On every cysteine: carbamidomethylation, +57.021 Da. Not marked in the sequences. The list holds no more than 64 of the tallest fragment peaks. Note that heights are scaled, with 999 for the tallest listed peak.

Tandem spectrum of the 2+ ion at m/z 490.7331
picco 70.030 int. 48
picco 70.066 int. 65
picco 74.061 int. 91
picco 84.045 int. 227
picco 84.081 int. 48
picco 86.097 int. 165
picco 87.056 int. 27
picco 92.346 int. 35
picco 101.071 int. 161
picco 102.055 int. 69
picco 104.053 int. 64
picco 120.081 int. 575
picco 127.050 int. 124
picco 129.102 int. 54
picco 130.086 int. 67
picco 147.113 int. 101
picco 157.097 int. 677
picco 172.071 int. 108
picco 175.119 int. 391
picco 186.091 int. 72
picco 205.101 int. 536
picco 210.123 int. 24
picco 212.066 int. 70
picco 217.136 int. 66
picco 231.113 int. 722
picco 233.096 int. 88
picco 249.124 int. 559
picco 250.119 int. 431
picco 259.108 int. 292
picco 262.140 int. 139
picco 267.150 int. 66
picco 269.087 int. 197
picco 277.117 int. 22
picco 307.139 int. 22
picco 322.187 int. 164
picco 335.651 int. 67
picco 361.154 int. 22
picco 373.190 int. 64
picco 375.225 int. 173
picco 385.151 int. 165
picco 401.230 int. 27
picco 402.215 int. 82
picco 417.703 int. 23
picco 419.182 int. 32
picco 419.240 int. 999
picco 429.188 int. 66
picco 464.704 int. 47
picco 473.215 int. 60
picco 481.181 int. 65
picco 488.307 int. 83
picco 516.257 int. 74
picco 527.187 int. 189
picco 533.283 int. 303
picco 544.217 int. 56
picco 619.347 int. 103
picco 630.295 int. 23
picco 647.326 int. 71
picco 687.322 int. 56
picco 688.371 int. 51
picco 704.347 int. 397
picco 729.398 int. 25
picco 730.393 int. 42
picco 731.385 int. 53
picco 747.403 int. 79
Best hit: EFGNNPFR (secure)
PTMs: none
Elemental formula: C44H61N13O13
Calculated mass: 979.4512 Da
Precursor error: +0.5 ppm
Explained intensity: 46%
Backbone bonds with an ion: 6 of 7
Precursor neutral mass: 979.452 Da
Residues whose order the peaks leave open: E1-F2
Marked peaks:
picco 70.030 int. 48 = ?
picco 70.066 int. 65 = imm(P)
picco 74.061 int. 91 = ?
picco 84.045 int. 227 = imm(E-H2O)
picco 84.081 int. 48 = ?
picco 86.097 int. 165 = ?
picco 87.056 int. 27 = imm(N)
picco 92.346 int. 35 = ?
picco 101.071 int. 161 = ?
picco 102.055 int. 69 = a1
picco 104.053 int. 64 = ?
picco 120.081 int. 575 = imm(F)
picco 127.050 int. 124 = ?
picco 129.102 int. 54 = ?
picco 130.086 int. 67 = ?
picco 147.113 int. 101 = ?
picco 157.097 int. 677 = ?
picco 172.071 int. 108 = internal GN
picco 175.119 int. 391 = y1
picco 186.091 int. 72 = ?
picco 205.101 int. 536 = ?
picco 210.123 int. 24 = ?
picco 212.066 int. 70 = ?
picco 217.136 int. 66 = ?
picco 231.113 int. 722 = ?
picco 233.096 int. 88 = ?
picco 249.124 int. 559 = a2
picco 250.119 int. 431 = ?
picco 259.108 int. 292 = b2-H2O
picco 262.140 int. 139 = ?
picco 267.150 int. 66 = ?
picco 269.087 int. 197 = ?
picco 277.117 int. 22 = b2
picco 307.139 int. 22 = ?
picco 322.187 int. 164 = y2
picco 335.651 int. 67 = ?
picco 361.154 int. 22 = ?
picco 373.190 int. 64 = ?
picco 375.225 int. 173 = ?
picco 385.151 int. 165 = ?
picco 401.230 int. 27 = y3-H2O
picco 402.215 int. 82 = y3-NH3
picco 417.703 int. 23 = y7-NH3^2
picco 419.182 int. 32 = ?
picco 419.240 int. 999 = y3
picco 429.188 int. 66 = ?
picco 464.704 int. 47 = ?
picco 473.215 int. 60 = internal NNPF
picco 481.181 int. 65 = ?
picco 488.307 int. 83 = ?
picco 516.257 int. 74 = y4-NH3
picco 527.187 int. 189 = ?
picco 533.283 int. 303 = y4
picco 544.217 int. 56 = b5-H2O
picco 619.347 int. 103 = ?
picco 630.295 int. 23 = y5-NH3
picco 647.326 int. 71 = y5
picco 687.322 int. 56 = y6-NH3
picco 688.371 int. 51 = ?
picco 704.347 int. 397 = y6
picco 729.398 int. 25 = ?
picco 730.393 int. 42 = ?
picco 731.385 int. 53 = ?
picco 747.403 int. 79 = ?
Further peaks fit a co-eluting peptide: TMQMILDK (2+, m/z 490.25): 147.113: y1; 233.096: b2; 262.140: y2; 361.154: b3; 375.225: y3; 488.307: y4; 619.347: y5; 747.403: y6

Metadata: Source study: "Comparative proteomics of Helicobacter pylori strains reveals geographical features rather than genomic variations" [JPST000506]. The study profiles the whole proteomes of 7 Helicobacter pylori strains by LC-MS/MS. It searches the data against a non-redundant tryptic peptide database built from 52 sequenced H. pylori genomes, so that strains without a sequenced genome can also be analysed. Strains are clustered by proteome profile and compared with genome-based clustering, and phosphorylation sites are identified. Sample conditions: organism: Helicobacter pylori. The digest was prepared with trypsin.